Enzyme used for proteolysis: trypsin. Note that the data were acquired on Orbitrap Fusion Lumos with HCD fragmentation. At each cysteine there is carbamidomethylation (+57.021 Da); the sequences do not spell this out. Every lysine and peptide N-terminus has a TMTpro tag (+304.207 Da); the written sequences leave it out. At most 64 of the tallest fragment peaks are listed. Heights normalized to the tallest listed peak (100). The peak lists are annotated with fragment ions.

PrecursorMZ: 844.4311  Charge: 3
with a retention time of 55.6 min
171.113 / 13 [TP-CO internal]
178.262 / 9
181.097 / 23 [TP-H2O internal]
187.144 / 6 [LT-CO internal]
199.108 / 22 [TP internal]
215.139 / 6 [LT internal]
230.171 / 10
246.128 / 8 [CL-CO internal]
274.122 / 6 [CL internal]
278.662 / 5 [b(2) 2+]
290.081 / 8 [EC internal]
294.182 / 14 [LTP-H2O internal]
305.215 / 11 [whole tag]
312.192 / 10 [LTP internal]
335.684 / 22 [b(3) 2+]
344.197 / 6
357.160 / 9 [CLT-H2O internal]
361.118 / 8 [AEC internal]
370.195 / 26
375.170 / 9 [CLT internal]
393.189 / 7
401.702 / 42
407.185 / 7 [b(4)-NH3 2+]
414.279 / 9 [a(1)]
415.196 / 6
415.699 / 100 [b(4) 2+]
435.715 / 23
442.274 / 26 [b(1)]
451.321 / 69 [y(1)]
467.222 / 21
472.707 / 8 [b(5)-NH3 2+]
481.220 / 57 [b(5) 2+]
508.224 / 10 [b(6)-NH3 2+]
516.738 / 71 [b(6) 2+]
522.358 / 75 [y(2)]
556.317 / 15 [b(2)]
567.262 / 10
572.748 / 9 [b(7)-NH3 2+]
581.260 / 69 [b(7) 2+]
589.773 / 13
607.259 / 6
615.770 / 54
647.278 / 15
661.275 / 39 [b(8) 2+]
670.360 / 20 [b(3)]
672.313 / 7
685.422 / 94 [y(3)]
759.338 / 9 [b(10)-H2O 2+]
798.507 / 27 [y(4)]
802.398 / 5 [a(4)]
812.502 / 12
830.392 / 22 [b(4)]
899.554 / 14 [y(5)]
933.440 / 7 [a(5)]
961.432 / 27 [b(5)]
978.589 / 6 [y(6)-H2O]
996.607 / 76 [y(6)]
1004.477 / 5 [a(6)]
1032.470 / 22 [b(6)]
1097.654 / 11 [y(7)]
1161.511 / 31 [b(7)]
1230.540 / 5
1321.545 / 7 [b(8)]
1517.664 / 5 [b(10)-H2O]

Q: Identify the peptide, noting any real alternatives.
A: HNNCMAECLTPTIYAK, 99%

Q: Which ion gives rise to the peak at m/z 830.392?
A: The signal at m/z 830.392 is annotated b(4): the first 4 residues (HNNC), charge 1+.